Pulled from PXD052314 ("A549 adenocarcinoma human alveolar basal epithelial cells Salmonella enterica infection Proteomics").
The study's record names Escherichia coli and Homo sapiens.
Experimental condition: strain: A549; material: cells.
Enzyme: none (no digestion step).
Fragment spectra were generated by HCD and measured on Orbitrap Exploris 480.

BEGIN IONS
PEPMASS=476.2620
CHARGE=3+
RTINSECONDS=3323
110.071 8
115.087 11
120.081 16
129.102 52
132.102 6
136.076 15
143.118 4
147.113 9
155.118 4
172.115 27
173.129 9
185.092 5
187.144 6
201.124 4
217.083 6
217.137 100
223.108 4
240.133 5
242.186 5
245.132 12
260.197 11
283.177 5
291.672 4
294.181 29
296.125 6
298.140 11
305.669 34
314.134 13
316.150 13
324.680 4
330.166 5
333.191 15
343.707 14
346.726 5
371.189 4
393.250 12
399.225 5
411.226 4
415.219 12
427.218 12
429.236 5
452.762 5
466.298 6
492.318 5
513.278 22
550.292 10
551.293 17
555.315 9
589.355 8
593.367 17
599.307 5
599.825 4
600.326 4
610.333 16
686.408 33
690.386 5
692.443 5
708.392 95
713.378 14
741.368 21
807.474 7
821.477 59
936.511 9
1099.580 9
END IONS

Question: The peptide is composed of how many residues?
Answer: Residue count: 13.

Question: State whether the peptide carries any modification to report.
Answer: No.

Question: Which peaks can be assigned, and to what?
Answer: 132.102 = y_1; 260.197 = y_2; 187.144 = y_3²⁺; 589.355 = y_5; 686.408 = y_6; 343.707 = y_6²⁺; 513.278 = b_5; 610.333 = b_6; 305.669 = b_6²⁺; 741.368 = b_7; 371.189 = b_7²⁺; 242.186 = y_2-H2O; 143.118 = a_2; 713.378 = a_7

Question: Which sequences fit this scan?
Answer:
1. GLRGEPMPSELKL: high, 99%
Further peaks fit a co-eluting peptide: MLDTVVFK [z=2] - 147.113 = y_1; 245.132 = b_2; 294.181 = y_2; 393.250 = y_3; 492.318 = y_4; 593.367 = y_5; 708.392 = y_6; 821.477 = y_7